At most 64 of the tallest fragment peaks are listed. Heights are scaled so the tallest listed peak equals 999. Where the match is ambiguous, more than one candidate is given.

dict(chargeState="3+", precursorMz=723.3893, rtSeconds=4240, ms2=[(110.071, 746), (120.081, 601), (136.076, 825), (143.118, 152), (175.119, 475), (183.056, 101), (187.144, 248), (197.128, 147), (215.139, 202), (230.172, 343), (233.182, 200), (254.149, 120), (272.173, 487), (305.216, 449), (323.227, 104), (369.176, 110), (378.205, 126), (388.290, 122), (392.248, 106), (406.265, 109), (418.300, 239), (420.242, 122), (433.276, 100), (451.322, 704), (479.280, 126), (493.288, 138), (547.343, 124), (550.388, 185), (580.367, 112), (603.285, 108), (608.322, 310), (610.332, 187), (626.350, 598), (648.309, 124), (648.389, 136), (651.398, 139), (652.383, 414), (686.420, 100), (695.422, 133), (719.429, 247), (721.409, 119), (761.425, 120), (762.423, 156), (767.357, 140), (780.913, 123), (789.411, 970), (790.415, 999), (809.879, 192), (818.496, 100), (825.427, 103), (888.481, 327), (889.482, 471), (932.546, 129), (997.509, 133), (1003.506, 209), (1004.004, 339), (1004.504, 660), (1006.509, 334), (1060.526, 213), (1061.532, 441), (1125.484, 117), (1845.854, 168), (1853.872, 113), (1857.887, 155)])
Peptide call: [TMTpro]-TSDIFEADIANDVK[TMTpro] plus a sodium ion in place of a proton (+21.982 Da), site not determined [low, 40%]
Marked peaks:
* 120.08 = F immonium
* 305.22 = intact tag
* 406.27 = b1
* 451.32 = y1
* 493.29 = b2
* 550.39 = y2
* 608.32 = b3
* 721.41 = b4
* 780.91 = y11²⁺
* 997.51 = b6

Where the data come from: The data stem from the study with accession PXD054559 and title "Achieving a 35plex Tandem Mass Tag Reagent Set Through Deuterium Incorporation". The sample analysed here came from Homo sapiens. Sample conditions: material: cells. Proteolysis: trypsin. Dissociation method: HCD.